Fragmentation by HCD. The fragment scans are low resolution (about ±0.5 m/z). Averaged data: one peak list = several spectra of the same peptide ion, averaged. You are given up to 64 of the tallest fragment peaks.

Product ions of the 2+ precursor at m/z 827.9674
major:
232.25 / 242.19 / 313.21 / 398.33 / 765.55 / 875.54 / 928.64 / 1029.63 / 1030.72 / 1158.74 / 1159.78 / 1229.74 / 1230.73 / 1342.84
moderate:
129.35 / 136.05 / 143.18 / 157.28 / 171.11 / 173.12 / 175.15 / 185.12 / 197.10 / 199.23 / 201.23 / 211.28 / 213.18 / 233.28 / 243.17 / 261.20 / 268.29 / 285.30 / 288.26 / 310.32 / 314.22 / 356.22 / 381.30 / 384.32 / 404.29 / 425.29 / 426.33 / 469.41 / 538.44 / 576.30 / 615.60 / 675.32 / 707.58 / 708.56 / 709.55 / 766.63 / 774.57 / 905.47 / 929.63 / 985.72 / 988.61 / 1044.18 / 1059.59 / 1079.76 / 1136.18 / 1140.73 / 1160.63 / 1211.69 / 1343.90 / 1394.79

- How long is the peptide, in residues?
  A total of 16 residues.

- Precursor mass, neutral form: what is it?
  1653.920 Da [(m/z − 1.00728) × 2].

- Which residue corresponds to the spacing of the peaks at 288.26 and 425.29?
  A gap of 137.03 fits histidine (H), residue mass 137.06.

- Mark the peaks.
  y1 at 175.15, y2 at 288.26, y3 at 425.29, y4 at 538.44, y6 at 708.56, y7 at 765.55, y8 at 928.64, y9 at 1029.63, y10 at 1158.74, y11 at 1229.74, y11++ at 615.60, y12 at 1342.84, y13++ at 707.58, b2 at 171.11, b3 at 242.19, b4 at 313.21, b5 at 426.33, y10-H2O at 1140.73, y11-H2O at 1211.69, a2 at 143.18, a4 at 285.30, a5 at 398.33, a6 at 469.41, imm(Y) at 136.05, y7 iso1 at 766.63, y8 iso1 at 929.63, y9 iso1 at 1030.72, y10 iso1 at 1159.78, y12 iso1 at 1343.90

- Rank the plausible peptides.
  * GLAALAETYGGLLHLR (99%)

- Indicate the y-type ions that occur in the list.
  y1, y2, y3, y4, y6, y7, y8, y9, y10, y11, y12 and y13.

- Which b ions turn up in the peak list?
  b2, b3, b4 and b5.

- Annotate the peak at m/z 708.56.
  The annotation at m/z 708.56 is y6, which stands for the last 6 residues (GLLHLR), charge 1+.